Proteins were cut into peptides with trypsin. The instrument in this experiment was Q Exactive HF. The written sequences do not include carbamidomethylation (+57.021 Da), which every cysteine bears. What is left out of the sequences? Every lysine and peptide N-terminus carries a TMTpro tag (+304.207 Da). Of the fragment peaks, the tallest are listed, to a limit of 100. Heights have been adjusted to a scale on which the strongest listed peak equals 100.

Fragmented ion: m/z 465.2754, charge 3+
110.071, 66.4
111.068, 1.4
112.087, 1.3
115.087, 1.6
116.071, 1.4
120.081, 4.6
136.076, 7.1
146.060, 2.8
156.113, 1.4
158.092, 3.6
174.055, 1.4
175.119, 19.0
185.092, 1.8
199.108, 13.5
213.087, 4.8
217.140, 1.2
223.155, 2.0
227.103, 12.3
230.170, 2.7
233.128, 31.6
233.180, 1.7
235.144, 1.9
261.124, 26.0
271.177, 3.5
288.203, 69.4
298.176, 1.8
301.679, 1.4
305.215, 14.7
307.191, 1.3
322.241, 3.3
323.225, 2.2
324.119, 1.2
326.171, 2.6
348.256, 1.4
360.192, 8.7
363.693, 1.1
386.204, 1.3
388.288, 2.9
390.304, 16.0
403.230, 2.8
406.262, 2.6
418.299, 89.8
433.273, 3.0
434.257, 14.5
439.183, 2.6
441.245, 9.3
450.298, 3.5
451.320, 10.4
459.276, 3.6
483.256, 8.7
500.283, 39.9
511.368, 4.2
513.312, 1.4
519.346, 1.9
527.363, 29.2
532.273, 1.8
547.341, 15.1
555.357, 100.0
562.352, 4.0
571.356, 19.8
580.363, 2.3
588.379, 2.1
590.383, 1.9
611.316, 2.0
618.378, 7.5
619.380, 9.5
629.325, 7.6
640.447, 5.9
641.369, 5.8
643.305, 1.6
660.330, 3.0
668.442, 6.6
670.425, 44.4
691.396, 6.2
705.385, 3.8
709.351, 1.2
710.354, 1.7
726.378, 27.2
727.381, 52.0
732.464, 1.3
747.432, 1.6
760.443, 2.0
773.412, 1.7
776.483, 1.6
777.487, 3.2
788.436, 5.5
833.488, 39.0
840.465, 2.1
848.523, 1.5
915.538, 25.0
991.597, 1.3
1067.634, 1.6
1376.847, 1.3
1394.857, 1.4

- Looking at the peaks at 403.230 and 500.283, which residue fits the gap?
  The gap amounts to 97.053; the matching residue is proline (P) at residue mass 97.053.

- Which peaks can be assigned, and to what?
  y1+ +R (175.119); y2+ +L (288.203); y3+ +D (403.230); y4+ +P (500.283); y5+ +E (629.325); y6+ +P (726.378); y6++ (363.693); b1+ +I (418.299); b2+ +H (555.357); b3+ +I (668.442); b6+ +PEP (991.597); y1-NH3+ (158.092); y2-NH3+ (271.177); y3-NH3+ (386.204); y4-NH3+ (483.256); y5-H2O+ (611.316); y6-NH3+ (709.351); a1+ (390.304); a2+ (527.363); a3+ (640.447); p-H2O+++ (459.276); int. PD-CO (185.092); int. PE-CO (199.108); int. PD (213.087); int. PE (227.103); int. PDL (326.171); int. PEPD (439.183); imm(H) (110.071); imm(R-NH3) (112.087); whole tag (305.215)

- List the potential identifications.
  - IHIPEPDLR, 0.99

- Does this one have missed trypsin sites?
  No.